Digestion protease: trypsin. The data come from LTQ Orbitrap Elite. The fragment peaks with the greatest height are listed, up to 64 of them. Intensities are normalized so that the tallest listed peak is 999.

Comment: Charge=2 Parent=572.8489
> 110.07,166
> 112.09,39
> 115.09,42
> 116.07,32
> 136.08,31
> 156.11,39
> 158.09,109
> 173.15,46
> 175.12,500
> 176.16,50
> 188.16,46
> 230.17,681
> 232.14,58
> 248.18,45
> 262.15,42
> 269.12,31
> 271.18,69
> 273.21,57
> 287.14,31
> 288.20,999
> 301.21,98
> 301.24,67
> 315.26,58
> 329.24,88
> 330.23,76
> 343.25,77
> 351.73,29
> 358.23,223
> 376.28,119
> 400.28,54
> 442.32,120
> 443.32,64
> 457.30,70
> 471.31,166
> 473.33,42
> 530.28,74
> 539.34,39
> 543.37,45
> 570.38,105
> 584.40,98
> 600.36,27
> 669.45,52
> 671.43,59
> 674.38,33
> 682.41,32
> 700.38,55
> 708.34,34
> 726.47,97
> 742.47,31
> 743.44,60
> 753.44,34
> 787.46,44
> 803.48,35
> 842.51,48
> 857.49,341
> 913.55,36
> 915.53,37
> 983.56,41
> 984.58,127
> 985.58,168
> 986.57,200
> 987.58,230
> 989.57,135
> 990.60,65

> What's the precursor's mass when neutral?
Subtract 1.00728 from the m/z and multiply the result by 2: 1143.683 Da.

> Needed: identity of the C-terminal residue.
Arginine [R].

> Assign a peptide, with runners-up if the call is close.
#1 (+229.16)-QILSADLR | 99%

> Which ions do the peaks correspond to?
288.20	y2+
230.17	intact tag
175.12	y1+
857.49	b6+
358.23	b1+
471.31	b2+
158.09	y1-NH3+
584.40	b3+
330.23	a1+
271.18	y2-NH3+
443.32	a2+
671.43	b4+
787.46	y7+
112.09	immonium R-NH3
674.38	y6+
742.47	b5+

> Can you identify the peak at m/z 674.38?
The peak at m/z 674.38 belongs to y6+, i.e. the last 6 residues (LSADLR), charge 1+.

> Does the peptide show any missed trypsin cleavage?
No, none.

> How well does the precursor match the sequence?
We calculate m/z 572.8480, so the error is +1.6 ppm.